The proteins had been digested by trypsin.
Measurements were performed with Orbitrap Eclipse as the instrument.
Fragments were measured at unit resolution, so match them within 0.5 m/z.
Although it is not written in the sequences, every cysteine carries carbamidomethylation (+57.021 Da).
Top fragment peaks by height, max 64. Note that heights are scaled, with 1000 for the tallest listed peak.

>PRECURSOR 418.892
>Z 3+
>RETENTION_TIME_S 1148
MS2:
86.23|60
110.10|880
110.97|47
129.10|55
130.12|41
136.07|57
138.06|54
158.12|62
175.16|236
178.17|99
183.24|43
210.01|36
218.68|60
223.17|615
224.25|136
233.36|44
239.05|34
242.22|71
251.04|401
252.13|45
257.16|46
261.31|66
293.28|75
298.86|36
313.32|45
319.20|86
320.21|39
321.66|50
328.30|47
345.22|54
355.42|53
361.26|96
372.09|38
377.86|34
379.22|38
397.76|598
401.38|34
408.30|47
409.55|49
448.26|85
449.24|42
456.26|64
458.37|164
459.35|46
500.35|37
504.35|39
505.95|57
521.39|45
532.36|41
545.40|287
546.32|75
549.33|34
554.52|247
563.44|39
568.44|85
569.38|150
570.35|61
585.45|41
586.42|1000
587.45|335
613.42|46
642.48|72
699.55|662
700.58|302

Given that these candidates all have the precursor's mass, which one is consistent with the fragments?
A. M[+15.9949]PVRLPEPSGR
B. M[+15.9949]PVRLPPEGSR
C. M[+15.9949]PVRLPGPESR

Option B. Count the b and y ions that match: 13 for A, 15 for B and 12 for C.

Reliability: 99%
Assignments: 175.16 y1, 319.20 y3, 448.26 y4, 321.66 y6++, 456.26 y8++, 505.95 y9++, 554.52 y10++, 500.35 b4, 251.04 b4++, 613.42 b5, 158.12 y1-NH3, 545.40 y5 or y10-H2O++, 86.23 imm(L/I)